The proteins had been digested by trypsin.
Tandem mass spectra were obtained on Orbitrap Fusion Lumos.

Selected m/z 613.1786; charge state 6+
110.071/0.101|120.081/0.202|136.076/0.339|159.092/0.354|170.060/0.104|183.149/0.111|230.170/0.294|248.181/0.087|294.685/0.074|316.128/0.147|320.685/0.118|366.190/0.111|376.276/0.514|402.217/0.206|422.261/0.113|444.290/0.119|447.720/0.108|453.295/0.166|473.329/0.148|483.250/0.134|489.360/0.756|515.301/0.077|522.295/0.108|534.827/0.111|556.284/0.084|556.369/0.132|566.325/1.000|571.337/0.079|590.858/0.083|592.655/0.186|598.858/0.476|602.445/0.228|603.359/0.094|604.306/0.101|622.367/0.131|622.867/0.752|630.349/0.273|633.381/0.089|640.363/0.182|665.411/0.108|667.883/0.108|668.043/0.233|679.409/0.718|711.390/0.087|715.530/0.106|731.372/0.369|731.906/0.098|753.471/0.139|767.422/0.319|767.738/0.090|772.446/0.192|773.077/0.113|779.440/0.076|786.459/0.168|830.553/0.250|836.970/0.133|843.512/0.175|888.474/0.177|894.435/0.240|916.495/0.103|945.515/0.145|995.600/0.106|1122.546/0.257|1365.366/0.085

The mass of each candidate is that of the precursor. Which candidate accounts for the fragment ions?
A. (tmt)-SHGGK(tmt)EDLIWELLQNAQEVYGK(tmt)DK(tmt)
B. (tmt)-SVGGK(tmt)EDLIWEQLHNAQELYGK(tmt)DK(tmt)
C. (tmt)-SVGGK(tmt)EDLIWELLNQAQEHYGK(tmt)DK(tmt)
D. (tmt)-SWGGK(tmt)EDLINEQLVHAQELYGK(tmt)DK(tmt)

Answer: C ((tmt)-SVGGK(tmt)EDLIWELLNQAQEHYGK(tmt)DK(tmt)).

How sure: almost certain, 99%
Peak labels: 110.071 H immonium | 136.076 Y immonium | 159.092 W immonium | 230.170 intact tag | 316.128 internal-WE | 376.276 y1+ | 444.290 b5++ | 453.295 y4++ | 534.827 y5++ | 566.325 b7++ | 592.655 y11+++ | 603.359 y6++ | 622.867 b8++ | 630.349 y12+++ | 667.883 y7++ | 668.043 y13+++ | 679.409 b9++ | 731.906 y8++ | 767.422 y9++ | 772.446 b10++ | 773.077 y15+++ | 830.553 y3-H2O+ | 836.970 b11++ | 888.474 y11++